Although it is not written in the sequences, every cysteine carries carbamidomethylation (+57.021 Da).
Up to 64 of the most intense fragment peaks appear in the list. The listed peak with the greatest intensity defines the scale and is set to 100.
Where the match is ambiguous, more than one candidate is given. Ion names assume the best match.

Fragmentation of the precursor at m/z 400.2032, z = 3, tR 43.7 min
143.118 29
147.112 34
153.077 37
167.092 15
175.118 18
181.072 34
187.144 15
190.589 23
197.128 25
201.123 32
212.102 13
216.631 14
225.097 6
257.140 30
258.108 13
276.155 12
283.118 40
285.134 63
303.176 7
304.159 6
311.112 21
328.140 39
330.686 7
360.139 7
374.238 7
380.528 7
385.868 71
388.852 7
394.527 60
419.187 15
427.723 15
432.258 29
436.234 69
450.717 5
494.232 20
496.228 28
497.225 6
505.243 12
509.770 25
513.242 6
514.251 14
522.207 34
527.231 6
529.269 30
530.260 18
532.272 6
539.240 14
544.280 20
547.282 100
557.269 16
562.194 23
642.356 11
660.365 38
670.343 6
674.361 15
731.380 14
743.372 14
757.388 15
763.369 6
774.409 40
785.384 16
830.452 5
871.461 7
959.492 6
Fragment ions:
ion	m/z
y1	147.112
y2	276.155
y3	432.258
y3 2+	216.631
y4	547.282
y5	660.365
y5 2+	330.686
y6	774.409
y7	871.461
y7 2+	436.234
y8 2+	509.770
b1	181.072
b2	328.140
b4	539.240
y4-H2O	529.269
y4-NH3	530.260
y5-H2O	642.356
y6-NH3	757.388
y7-NH3 2+	427.723
b4-NH3	522.207
a1	153.077
precursor-NH3 3+	394.527
internal PN	212.102
Candidate: (+43.01)-HFPNIDREK, firm
Chemical formula: C52H79N17O16
Intensity explained: 50%
From protein: Cytoplasmic dynein 1 heavy chain 1 (DYNC1H1, Q14204)
Organism: Homo sapiens
Order not fixed by the main ion series: none

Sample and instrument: The specimen is from Homo sapiens. Sample details: strain: NB4; material: cells; medium: RPMI-1640; method: label-free nanoLC-MS/MS, Q Exactive, Top10 HCD. Proteins were subjected to digestion with trypsin. MS/MS fragmentation: HCD.